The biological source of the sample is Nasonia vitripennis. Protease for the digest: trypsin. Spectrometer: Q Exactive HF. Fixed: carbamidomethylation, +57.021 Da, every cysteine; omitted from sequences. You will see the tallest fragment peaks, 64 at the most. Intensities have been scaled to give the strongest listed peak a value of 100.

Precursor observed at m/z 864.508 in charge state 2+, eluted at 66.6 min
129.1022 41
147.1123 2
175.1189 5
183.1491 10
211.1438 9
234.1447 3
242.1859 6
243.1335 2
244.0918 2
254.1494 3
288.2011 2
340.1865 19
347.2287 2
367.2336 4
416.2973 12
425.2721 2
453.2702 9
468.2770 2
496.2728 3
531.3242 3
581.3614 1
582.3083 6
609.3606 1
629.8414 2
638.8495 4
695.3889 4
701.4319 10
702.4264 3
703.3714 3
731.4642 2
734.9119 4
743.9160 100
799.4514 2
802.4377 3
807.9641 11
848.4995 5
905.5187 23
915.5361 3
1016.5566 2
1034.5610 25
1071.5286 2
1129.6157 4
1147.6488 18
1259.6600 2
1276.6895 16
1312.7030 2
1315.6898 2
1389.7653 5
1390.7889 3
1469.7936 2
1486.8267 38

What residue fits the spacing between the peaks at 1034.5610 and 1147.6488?
The interval measures 113.0878 and matches leucine or isoleucine (L/I), residue mass 113.0841.

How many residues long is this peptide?
15 residues long.

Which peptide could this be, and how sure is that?
1. IKPLEIEGFGIDKLR - 99%

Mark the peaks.
175.12: y1, 288.20: y2, 416.30: y3, 531.32: y4, 701.43: y6, 848.50: y7, 905.52: y8, 1034.56: y9, 1147.65: y10, 1276.69: y11, 638.85: y11++, 1389.77: y12, 695.39: y12++, 1486.83: y13, 743.92: y13++, 807.96: y14++, 242.19: b2, 581.36: b5, 1312.70: b12, 1016.56: y9-H2O, 1259.66: y11-NH3, 629.84: y11-H2O++, 1469.79: y13-NH3, 734.91: y13-H2O++, 799.45: y14-NH3++, 183.15: PL-CO internal, 211.14: PL internal, 243.13: LE internal, 340.19: PLE internal, 453.27: PLEI internal, 582.31: PLEIE internal